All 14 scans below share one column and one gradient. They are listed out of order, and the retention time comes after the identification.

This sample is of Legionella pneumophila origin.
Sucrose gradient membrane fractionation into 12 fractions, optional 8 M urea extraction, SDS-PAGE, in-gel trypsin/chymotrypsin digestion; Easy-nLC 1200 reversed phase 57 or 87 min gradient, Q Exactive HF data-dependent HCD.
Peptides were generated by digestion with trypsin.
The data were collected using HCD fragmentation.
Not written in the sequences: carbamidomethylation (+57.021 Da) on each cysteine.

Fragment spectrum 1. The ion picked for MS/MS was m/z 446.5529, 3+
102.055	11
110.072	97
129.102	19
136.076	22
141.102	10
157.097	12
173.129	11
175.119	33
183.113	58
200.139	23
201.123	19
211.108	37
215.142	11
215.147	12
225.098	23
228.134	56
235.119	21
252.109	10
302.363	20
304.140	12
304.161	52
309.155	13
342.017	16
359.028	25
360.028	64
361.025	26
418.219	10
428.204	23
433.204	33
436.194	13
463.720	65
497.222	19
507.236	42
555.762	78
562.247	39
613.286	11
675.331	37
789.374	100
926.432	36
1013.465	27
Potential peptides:
1. INPSHNLEEQ(deam)R, 99%
Ions assigned: 175.119 y1 +R | 304.161 y2 +Q(deam) | 433.204 y3 +E | 562.247 y4 +E | 675.331 y5 +L | 789.374 y6 +N | 926.432 y7 +H | 463.720 y7++ | 1013.465 y8 +S | 507.236 y8++ | 555.762 y9++ +P | 228.134 b2 +IN | 211.108 b2-NH3 | 200.139 a2 | 225.098 internal SH | 252.109 internal HN | 436.194 internal NPSH | 102.055 immonium E | 110.072 immonium H
tR = 11.0 min

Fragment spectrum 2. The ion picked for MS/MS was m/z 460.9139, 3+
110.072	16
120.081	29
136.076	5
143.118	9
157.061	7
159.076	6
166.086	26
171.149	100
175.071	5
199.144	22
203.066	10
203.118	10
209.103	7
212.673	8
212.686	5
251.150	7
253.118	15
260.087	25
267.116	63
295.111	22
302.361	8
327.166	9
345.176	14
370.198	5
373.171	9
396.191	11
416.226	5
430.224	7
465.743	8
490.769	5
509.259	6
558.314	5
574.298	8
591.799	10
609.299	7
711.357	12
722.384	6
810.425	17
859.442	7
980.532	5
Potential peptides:
1. VVSDGIVHIHASF, 99%
Ions assigned: 166.086 y1 +F | 253.118 y2 +S | 574.298 y5 +IHA | 711.357 y6 +H | 810.425 y7 +V | 980.532 y9 +GI | 490.769 y9++ | 591.799 y11++ +SD | 199.144 b2 +VV | 171.149 a2 | 159.076 internal AS | 175.071 internal SD-CO | 203.066 internal SD | 209.103 internal HA | 251.150 internal HI | 260.087 internal SDG | 373.171 internal SDGI | 110.072 immonium H | 120.081 immonium F
tR = 29.5 min

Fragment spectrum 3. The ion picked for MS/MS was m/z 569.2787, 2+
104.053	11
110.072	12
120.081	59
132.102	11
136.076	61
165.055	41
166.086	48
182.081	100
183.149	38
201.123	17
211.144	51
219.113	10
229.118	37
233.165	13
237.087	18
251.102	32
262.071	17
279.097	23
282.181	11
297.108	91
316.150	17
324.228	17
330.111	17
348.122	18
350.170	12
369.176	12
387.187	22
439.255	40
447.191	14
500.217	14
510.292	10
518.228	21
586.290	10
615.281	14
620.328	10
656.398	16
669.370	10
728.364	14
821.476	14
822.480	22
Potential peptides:
1. MSEVAPIIDY, 99%
Ions assigned: 182.081 y1 +Y | 297.108 y2 +D | 620.328 y5 +PII | 348.122 b3 +MSE | 447.191 b4 +V | 518.228 b5 +A | 615.281 b6 +P | 728.364 b7 +I | 279.097 y2-H2O | 330.111 b3-H2O | 500.217 b5-H2O | 282.181 internal API | 316.150 internal SEV | 324.228 internal PII | 387.187 internal SEVA | 439.255 internal PIID | 104.053 immonium M | 136.076 immonium Y
tR = 39.5 min

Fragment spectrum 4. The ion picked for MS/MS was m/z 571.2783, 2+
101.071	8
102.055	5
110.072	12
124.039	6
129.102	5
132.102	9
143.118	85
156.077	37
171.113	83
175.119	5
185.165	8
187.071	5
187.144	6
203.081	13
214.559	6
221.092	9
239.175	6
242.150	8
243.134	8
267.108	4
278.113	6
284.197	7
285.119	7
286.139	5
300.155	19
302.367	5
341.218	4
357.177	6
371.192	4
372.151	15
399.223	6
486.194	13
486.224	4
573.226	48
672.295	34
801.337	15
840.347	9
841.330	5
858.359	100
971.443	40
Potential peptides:
1. AVIGEVSNSEH, 99%
Ions assigned: 156.077 y1 +H | 285.119 y2 +E | 372.151 y3 +S | 486.194 y4 +N | 573.226 y5 +S | 672.295 y6 +V | 801.337 y7 +E | 858.359 y8 +G | 971.443 y9 +I | 486.224 y9++ | 171.113 b2 +AV | 284.197 b3 +I | 341.218 b4 +G | 267.108 y2-H2O | 278.113 y5-H2O++ | 840.347 y8-H2O | 841.330 y8-NH3 | 143.118 a2 | 187.071 internal GE | 286.139 internal GEV | 300.155 internal IGE | 399.223 internal VIGE | 102.055 immonium E | 110.072 immonium H
tR = 14.6 min

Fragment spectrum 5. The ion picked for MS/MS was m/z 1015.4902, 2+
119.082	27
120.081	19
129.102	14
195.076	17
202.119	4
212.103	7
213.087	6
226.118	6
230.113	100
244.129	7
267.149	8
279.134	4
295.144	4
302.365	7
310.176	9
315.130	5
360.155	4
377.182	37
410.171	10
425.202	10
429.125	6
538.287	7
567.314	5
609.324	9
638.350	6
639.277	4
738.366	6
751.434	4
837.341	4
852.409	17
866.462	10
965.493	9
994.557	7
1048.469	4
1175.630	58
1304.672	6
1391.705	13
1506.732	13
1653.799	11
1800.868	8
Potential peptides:
1. TQFFDSEPLLNEALDKY, 99%
Ions assigned: 310.176 y2 +KY | 425.202 y3 +D | 538.287 y4 +L | 609.324 y5 +A | 738.366 y6 +E | 852.409 y7 +N | 965.493 y8 +L | 1175.630 y10 +PL | 1304.672 y11 +E | 1391.705 y12 +S | 1506.732 y13 +D | 1653.799 y14 +F | 1800.868 y15 +F | 230.113 b2 +TQ | 377.182 b3 +F | 639.277 b5 +FD | 212.103 b2-H2O | 213.087 b2-NH3 | 360.155 b3-NH3 | 837.341 b7-H2O | 1048.469 b9-NH3 | 202.119 a2 | 244.129 internal DK | 267.149 internal FF-CO | 295.144 internal FF | 315.130 internal NEA | 410.171 internal FFD | 567.314 internal PLLNE | 638.350 internal PLLNEA | 120.081 immonium F
tR = 48.7 min

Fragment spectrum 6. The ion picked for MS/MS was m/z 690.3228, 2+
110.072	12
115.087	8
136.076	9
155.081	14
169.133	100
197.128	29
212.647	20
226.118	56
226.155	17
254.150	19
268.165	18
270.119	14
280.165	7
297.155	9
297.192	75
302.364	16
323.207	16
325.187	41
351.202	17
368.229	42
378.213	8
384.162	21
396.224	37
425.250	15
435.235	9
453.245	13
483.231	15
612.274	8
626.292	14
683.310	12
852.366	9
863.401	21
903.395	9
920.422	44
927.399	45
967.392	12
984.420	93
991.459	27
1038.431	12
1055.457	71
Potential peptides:
1. AGPVAGPM(ox)AEVNHN, 99%
Ions assigned: 270.119 y2 +HN | 384.162 y3 +N | 483.231 y4 +V | 612.274 y5 +E | 683.310 y6 +A | 927.399 y8 +PM(ox) | 984.420 y9 +G | 1055.457 y10 +A | 626.292 y12++ +PV | 226.118 b3 +AGP | 325.187 b4 +V | 396.224 b5 +A | 453.245 b6 +G | 863.401 y8-CH4SO | 920.422 y9-CH4SO | 967.392 y9-NH3 | 991.459 y10-CH4SO | 1038.431 y10-NH3 | 378.213 b5-H2O | 435.235 b6-H2O | 297.192 a4 | 368.229 a5 | 425.250 a6 | 155.081 internal GP | 169.133 internal PV-CO | 197.128 internal PV | 254.150 internal GPV | 268.165 internal PVA | 110.072 immonium H
tR = 13.2 min

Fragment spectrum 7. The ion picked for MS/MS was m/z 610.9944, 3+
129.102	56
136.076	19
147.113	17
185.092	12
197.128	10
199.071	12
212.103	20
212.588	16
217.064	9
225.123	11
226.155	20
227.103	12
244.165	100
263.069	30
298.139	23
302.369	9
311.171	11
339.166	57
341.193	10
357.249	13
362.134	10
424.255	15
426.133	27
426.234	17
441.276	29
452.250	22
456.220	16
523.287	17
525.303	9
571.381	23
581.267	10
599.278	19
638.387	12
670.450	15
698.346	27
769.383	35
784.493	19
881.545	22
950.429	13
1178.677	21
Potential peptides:
1. M(ox)DYVKPEAPNVTLLPK, 99%
Ions assigned: 147.113 y1 +K | 244.165 y2 +P | 357.249 y3 +L | 571.381 y5 +TL | 670.450 y6 +V | 784.493 y7 +N | 881.545 y8 +P | 441.276 y8++ | 1178.677 y11 +PEA | 263.069 b2 +M(ox)D | 426.133 b3 +Y | 950.429 b8 | 581.267 b10++ +PN | 129.102 y1-H2O | 226.155 y2-H2O | 199.071 b2-CH4SO | 362.134 b3-CH4SO | 212.103 internal PN | 227.103 internal PE | 298.139 internal PEA | 311.171 internal PNV | 426.234 internal KPEA | 525.303 internal PNVTL | 638.387 internal PNVTLL | 136.076 immonium Y
tR = 29.2 min

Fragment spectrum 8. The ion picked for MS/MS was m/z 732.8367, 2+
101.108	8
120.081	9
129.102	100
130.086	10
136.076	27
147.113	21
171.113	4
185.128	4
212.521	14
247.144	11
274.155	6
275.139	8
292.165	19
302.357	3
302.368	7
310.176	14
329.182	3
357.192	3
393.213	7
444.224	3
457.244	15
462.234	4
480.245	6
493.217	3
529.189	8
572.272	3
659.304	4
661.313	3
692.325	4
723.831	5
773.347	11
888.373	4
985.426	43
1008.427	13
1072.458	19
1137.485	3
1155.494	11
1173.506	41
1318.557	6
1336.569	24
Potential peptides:
1. KYTSPDNSDFYK, 99%
Ions assigned: 147.113 y1 +K | 310.176 y2 +Y | 457.244 y3 +F | 572.272 y4 +D | 659.304 y5 +S | 773.347 y6 +N | 888.373 y7 +D | 985.426 y8 +P | 493.217 y8++ | 1072.458 y9 +S | 1173.506 y10 +T | 1336.569 y11 +Y | 292.165 b2 +KY | 393.213 b3 +T | 480.245 b4 +S | 692.325 b6 +PD | 1008.427 b9 +NSD | 1155.494 b10 +F | 1318.557 b11 +Y | 129.102 y1-H2O | 130.086 y1-NH3 | 274.155 b2-H2O | 275.139 b2-NH3 | 462.234 b4-H2O | 1137.485 b10-H2O | 101.108 a1 | 723.831 prec-H2O++ | 529.189 internal PDNSD | 120.081 immonium F | 136.076 immonium Y
tR = 15.3 min

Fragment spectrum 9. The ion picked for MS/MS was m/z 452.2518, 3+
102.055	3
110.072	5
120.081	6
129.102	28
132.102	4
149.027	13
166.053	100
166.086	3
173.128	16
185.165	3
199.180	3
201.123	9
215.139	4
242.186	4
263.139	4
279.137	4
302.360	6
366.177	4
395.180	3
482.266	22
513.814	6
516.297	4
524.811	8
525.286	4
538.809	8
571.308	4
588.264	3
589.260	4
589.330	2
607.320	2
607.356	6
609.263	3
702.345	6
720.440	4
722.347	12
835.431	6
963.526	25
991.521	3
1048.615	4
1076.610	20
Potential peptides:
1. LKLDHLGADLIM(ox), 98%
Ions assigned: 166.053 y1 +M(ox) | 279.137 y2 +I | 242.186 b2 +LK | 607.356 b5 +LDH | 720.440 b6 +L | 963.526 b9 +GAD | 482.266 b9++ | 1076.610 b10 +L | 538.809 b10++ | 102.055 y1-CH4SO | 215.139 y2-CH4SO | 571.308 y6-CH4SO | 1048.615 a10 | 366.177 internal LDH | 110.072 immonium H
tR = 33.6 min

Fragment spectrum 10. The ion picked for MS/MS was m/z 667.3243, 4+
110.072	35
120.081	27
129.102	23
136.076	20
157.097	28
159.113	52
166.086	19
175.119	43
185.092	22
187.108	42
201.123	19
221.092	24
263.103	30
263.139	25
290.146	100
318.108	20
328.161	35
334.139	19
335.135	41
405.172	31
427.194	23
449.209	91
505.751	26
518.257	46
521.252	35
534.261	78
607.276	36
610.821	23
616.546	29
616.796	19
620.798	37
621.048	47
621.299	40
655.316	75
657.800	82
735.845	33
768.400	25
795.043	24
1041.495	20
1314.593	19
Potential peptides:
1. VSPPYVSHTDLGVTGDGSEIHIDDR, 99%
Ions assigned: 175.119 y1 +R | 290.146 y2 +D | 405.172 y3 +D | 518.257 y4 +I | 655.316 y5 +H | 328.161 y5++ | 768.400 y6 +I | 1041.495 y9 +GSE | 521.252 y9++ | 607.276 y11++ +GD | 1314.593 y12 +T | 657.800 y12++ | 735.845 y14++ +GV | 795.043 y22+++ | 620.798 y23++++ +P | 187.108 b2 +VS | 159.113 a2 | 129.102 internal GV-CO | 157.097 internal GV | 185.092 internal SP | 201.123 internal VT | 263.139 internal YV | 110.072 immonium H | 136.076 immonium Y | 621.048 y23++++ iso1 | 621.299 y23++++ iso2
tR = 28.6 min

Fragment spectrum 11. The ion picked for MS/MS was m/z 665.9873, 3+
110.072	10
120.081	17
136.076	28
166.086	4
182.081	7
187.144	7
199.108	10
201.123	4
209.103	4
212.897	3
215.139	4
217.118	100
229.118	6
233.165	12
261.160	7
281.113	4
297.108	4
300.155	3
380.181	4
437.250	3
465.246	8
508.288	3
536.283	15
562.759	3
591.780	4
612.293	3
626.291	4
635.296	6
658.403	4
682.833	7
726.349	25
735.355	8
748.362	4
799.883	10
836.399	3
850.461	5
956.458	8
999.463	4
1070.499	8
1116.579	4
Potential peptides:
1. VEVHAPDAHPESISFYPT, 99%
Ions assigned: 217.118 y2 +PT | 380.181 y3 +Y | 229.118 b2 +VE | 465.246 b4 +VH | 536.283 b5 +A | 748.362 b7 +PD | 956.458 b9 +AH | 591.780 b11++ +PE | 635.296 b12++ +S | 735.355 b14++ +IS | 199.108 y2-H2O | 626.291 b12-H2O++ | 682.833 b13-H2O++ | 726.349 b14-H2O++ | 799.883 b15-H2O++ | 201.123 a2 | 437.250 a4 | 508.288 a5 | 209.103 internal HA | 110.072 immonium H | 120.081 immonium F | 136.076 immonium Y
tR = 30.0 min

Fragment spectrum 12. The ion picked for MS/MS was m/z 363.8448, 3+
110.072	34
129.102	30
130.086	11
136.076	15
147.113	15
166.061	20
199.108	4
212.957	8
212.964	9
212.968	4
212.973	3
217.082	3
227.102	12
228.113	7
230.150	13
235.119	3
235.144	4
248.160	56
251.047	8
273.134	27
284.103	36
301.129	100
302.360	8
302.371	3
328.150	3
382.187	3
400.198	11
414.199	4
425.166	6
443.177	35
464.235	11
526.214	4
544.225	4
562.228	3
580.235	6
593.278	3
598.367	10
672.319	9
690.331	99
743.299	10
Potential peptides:
1. VYHPETDTK, 99%
Ions assigned: 147.113 y1 +K | 248.160 y2 +T | 464.235 y4 +TD | 593.278 y5 +E | 690.331 y6 +P | 414.199 y7++ +H | 400.198 b3 +VYH | 129.102 y1-H2O | 130.086 y1-NH3 | 230.150 y2-H2O | 672.319 y6-H2O | 382.187 b3-H2O | 235.144 a2 | 199.108 internal PE-CO | 217.082 internal TD | 227.102 internal PE | 235.119 internal HP | 273.134 internal YH-CO | 301.129 internal YH | 328.150 internal PET | 443.177 internal PETD | 544.225 internal PETDT | 110.072 immonium H | 136.076 immonium Y
tR = 8.1 min

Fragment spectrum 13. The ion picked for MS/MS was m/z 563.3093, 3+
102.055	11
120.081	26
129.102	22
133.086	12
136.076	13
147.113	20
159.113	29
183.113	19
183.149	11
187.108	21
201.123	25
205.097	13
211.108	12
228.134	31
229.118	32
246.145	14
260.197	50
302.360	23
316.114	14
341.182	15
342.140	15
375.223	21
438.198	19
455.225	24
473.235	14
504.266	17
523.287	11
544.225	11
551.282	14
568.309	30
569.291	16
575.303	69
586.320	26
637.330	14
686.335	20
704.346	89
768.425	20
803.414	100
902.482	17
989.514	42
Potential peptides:
1. LNSGTIISVVQ(deam)AEDLK, 99%
Ions assigned: 147.113 y1 +K | 260.197 y2 +L | 375.223 y3 +D | 504.266 y4 +E | 575.303 y5 +A | 704.346 y6 +Q(deam) | 803.414 y7 +V | 902.482 y8 +V | 989.514 y9 +S | 228.134 b2 +LN | 473.235 b5 +SGT | 586.320 b6 +I | 129.102 y1-H2O | 686.335 y6-H2O | 211.108 b2-NH3 | 455.225 b5-H2O | 568.309 b6-H2O | 569.291 b6-NH3 | 768.425 b8-H2O | 159.113 internal SV-CO | 183.113 internal IS-H2O | 187.108 internal SV | 201.123 internal IS | 229.118 internal VQ(deam) | 316.114 internal AED | 102.055 immonium E
tR = 42.4 min

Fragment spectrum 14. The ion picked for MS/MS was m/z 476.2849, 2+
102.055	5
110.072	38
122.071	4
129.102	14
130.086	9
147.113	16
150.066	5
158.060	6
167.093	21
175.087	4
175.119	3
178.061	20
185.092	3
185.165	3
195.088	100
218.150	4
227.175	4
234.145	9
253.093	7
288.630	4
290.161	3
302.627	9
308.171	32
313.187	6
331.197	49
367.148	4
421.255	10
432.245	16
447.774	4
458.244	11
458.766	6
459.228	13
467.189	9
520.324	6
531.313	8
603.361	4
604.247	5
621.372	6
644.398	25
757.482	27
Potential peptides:
1. GHILVTPSK, 99%
Ions assigned: 147.113 y1 +K | 234.145 y2 +S | 331.197 y3 +P | 432.245 y4 +T | 531.313 y5 +V | 644.398 y6 +L | 757.482 y7 +I | 447.774 y8++ +H | 195.088 b2 +GH | 308.171 b3 +I | 421.255 b4 +L | 520.324 b5 +V | 621.372 b6 +T | 129.102 y1-H2O | 130.086 y1-NH3 | 313.187 y3-H2O | 290.161 b3-H2O | 603.361 b6-H2O | 167.093 a2 | 185.092 internal PS | 227.175 internal IL | 110.072 immonium H
tR = 11.9 min